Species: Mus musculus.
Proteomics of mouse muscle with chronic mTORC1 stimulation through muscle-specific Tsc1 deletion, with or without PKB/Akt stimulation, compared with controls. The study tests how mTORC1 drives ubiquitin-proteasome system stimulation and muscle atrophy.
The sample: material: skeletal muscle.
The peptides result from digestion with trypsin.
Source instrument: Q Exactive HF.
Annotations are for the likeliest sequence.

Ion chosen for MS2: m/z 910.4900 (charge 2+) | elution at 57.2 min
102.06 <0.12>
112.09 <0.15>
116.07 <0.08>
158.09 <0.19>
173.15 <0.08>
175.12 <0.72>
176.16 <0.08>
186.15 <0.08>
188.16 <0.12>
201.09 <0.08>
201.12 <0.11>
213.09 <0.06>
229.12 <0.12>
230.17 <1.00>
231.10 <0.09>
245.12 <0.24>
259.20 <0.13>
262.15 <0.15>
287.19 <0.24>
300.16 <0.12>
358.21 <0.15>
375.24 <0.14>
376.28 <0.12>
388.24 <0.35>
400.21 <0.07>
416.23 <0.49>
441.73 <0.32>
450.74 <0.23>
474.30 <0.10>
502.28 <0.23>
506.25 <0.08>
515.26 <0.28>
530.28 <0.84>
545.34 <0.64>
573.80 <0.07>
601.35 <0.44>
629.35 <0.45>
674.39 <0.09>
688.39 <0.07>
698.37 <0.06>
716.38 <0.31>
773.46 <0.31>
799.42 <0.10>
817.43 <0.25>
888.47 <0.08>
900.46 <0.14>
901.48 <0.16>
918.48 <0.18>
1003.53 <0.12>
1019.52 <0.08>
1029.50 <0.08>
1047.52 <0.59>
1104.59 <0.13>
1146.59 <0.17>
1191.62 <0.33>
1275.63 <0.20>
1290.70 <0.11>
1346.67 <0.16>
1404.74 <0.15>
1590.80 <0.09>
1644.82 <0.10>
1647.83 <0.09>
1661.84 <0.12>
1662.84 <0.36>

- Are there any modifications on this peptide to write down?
  Yes (a TMT 6/10/11-plex tag on the N-terminus).

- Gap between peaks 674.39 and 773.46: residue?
  Here the gap is 99.07, a match for valine (V) with its residue mass of 99.07.

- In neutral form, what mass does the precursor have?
  From (m/z − 1.00728) × 2 we get 1818.965 Da.

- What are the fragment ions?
  175.12 → y1
262.15 → y2
375.24 → y3
474.30 → y4
545.34 → y5
674.39 → y6
773.46 → y7
1104.59 → y10
1191.62 → y11
1290.70 → y12
1404.74 → y13
287.19 → b1
416.23 → b2
530.28 → b3
629.35 → b4
716.38 → b5
817.43 → b6
918.48 → b7
1047.52 → b8
1146.59 → b9
1275.63 → b10
1346.67 → b11
158.09 → y1-NH3
245.12 → y2-NH3
358.21 → y3-NH3
698.37 → b5-H2O
799.42 → b6-H2O
900.46 → b7-H2O
1029.50 → b8-H2O
259.20 → a1
388.24 → a2
601.35 → a4
688.39 → a5
1019.52 → a8
901.48 → prec-H2O++
201.09 → EA internal
201.12 → LS internal
213.09 → TE-H2O internal
229.12 → EV internal
231.10 → TE internal
300.16 → VEA internal
102.06 → imm E
112.09 → imm R-NH3
230.17 → intact tag

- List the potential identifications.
  (tmt)-GENVSTTEVEAVLSR
Conf.: very high, 99%
Alternative assignments: none